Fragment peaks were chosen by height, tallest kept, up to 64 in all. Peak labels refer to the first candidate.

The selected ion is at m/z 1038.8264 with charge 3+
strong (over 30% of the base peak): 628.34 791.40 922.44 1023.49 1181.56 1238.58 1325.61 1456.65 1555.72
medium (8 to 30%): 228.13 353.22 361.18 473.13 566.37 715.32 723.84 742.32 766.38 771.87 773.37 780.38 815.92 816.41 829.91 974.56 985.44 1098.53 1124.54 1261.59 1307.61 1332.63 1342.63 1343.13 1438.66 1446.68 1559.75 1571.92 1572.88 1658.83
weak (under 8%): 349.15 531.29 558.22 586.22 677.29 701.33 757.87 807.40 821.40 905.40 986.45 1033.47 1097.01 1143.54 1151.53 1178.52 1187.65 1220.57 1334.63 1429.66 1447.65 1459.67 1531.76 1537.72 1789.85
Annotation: 228.13: int(NI) | 349.15: int(YAN) | 361.18: y3 | 473.13: b4 | 531.29: y5 | 558.22: a5 | 586.22: b5 | 628.34: y6 | 715.32: b12-NH3++ | 723.84: b12++ | 742.32: b6 | 771.87: b13-NH3++ | 780.38: b13++ | 791.40: y7 | 821.40: b14-NH3++ | 829.91: b14++ | 922.44: y8 | 985.44: b8 | 1023.49: y9 | 1097.01: b20++ | 1098.53: b9 | 1124.54: y10 | 1181.56: y11 | 1220.57: y12-H2O | 1238.58: y12 | 1261.59: b10 | 1307.61: y13-H2O | 1325.61: y13 | 1332.63: b11 | 1438.66: y14-H2O | 1446.68: b12 | 1456.65: y14 | 1531.76: a13 | 1537.72: y15-H2O | 1555.72: y15 | 1559.75: b13 | 1658.83: b14 | 1789.85: b15
Best match: C[Pyro-carbamidomethyl]DVDIRKDLYANIVMSGGTTMYPGIADR - 70%

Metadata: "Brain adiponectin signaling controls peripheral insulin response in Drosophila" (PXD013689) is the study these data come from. The sample under study is from Drosophila melanogaster. Sample details: material: whole larvae lysate; extract: anti-Myc immunoprecipitation. Digestion enzyme: trypsin. Mass spectrometer used: Q Exactive.